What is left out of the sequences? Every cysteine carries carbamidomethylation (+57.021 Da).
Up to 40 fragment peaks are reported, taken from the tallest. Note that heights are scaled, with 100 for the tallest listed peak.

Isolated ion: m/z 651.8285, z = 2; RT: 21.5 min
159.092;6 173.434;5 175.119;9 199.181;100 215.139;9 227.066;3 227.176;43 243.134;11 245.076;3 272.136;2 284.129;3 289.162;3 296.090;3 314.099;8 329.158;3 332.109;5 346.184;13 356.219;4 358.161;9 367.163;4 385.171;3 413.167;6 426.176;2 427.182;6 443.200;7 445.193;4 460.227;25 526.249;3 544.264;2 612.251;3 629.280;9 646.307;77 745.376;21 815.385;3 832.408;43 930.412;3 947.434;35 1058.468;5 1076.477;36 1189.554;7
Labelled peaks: y(1) 175.119, y(2) 289.162, y(3) 346.184, y(4) 460.227, y(5) 646.307, y(6) 745.376, y(7) 832.408, y(8) 947.434, y(9) 1076.477, y(10) 1189.554, b(2) 227.176, b(3) 356.219, y(2)-NH3 272.136, y(3)-NH3 329.158, y(4)-NH3 443.200, y(5)-NH3 629.280, y(7)-NH3 815.385, y(8)-NH3 930.412, y(9)-H2O 1058.468, a(2) 199.181, internal-LE-CO 215.139, internal-ED-H2O 227.066, internal-LE 243.134, internal-ED 245.076, internal-EDS-H2O 314.099, internal-EDS 332.109, internal-LED 358.161, internal-LEDS 445.193, Imm-W 159.092
First choice: ILEDSVWNGNR (0.99)
Chemical formula: C56H87N17O19; Explained intensity: 93%; Order taken from the database: none

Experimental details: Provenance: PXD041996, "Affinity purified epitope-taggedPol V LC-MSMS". Source organism: Arabidopsis thaliana. Anti-FLAG affinity purification of Pol V from T87 cells, anion exchange, filter-aided urea/IAA processing, trypsin digestion; C18 nanoLC 60 min gradient, Q Exactive data-dependent top 10 HCD. The sample: strain: T87 cell line; material: cultured cells; genotype: stably expressing 3xFLAG-10xHis-NRPE1 and GFP; extract: anti-FLAG affinity purified Pol V complex; medium: JPL3 medium. Digestion of the proteins employed trypsin. For these measurements the instrument was Q Exactive and fragmentation was done by HCD.